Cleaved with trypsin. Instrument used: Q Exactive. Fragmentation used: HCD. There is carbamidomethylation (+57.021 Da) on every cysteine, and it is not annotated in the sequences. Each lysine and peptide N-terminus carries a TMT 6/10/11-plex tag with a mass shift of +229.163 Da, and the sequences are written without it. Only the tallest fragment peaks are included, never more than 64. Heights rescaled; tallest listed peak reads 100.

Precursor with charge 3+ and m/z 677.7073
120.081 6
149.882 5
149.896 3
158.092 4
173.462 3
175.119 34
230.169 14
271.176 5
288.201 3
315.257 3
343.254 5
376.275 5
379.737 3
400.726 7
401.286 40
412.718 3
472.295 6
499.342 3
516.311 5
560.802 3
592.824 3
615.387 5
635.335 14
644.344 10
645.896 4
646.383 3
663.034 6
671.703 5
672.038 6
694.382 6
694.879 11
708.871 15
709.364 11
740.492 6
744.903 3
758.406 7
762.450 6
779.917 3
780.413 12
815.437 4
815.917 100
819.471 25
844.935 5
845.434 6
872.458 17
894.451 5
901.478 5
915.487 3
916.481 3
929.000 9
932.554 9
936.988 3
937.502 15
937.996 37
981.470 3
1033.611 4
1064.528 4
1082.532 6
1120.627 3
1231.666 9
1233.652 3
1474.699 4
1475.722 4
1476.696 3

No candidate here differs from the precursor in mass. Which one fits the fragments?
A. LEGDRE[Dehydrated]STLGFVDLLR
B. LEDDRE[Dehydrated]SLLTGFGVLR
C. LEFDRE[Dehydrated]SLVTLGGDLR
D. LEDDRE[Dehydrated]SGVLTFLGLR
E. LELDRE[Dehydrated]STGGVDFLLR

Best fit: A
Matches among the b and y ions: 24 for A, 8 for B, 8 for C, 8 for D and 13 for E.

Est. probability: 90%
Matched peaks:
- 175.119: y1
- 288.201: y2
- 401.286: y3
- 516.311: y4
- 615.387: y5
- 762.450: y6
- 819.471: y7
- 932.554: y8
- 1033.611: y9
- 1120.627: y10
- 1231.666: y11
- 694.382: y12++
- 780.413: y14++
- 844.935: y15++
- 343.254: b1
- 472.295: b2
- 644.344: b4
- 400.726: b5++
- 635.335: b10++
- 708.871: b11++
- 758.406: b12++
- 815.917: b13++
- 872.458: b14++
- 929.000: b15++
- 158.092: y1-NH3
- 271.176: y2-NH3
- 894.451: b6-NH3
- 1082.532: b8-NH3
- 315.257: a1
- 671.703: prec-H2O+++
- 120.081: imm F
- 230.169: whole tag
- 672.038: prec-H2O+++ 13C
- 845.434: y15++ 13C